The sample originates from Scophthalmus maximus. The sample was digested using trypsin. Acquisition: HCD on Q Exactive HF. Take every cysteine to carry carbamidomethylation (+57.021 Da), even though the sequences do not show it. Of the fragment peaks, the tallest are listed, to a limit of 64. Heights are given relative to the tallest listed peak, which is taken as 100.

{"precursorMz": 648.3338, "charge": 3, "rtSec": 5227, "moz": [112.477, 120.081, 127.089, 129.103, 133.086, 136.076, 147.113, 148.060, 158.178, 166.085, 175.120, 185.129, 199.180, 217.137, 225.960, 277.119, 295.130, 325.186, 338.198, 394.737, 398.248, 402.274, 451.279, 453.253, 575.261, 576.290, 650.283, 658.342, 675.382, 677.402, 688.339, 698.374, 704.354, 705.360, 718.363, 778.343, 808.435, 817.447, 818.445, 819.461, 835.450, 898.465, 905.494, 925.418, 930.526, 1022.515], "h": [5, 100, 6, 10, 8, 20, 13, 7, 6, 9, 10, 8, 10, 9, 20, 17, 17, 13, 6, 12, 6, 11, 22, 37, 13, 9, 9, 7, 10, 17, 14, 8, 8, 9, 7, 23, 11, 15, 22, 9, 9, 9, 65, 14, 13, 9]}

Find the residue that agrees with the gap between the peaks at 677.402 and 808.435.
The step is 131.033; methionine (M) has residue mass 131.040 and matches it.

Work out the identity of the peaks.
120.081 (F immonium) | 129.103 (y1-H2O) | 147.113 (y1) | 185.129 (int. AI) | 217.137 (a2) | 277.119 (int. EF) | 402.274 (y4) | 453.253 (y8^2+) | 650.283 (b5) | 677.402 (y6) | 778.343 (b6) | 808.435 (y7) | 905.494 (y8) | 925.418 (b7)

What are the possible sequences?
MLEFEQFLPMFQAIAK
Confidence in the match: 99%

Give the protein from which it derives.
EF-hand domain-containing protein (F2P81_011607, A0A6A4SUE6), residues 109 to 124; it is shared, with other genes numbering 2.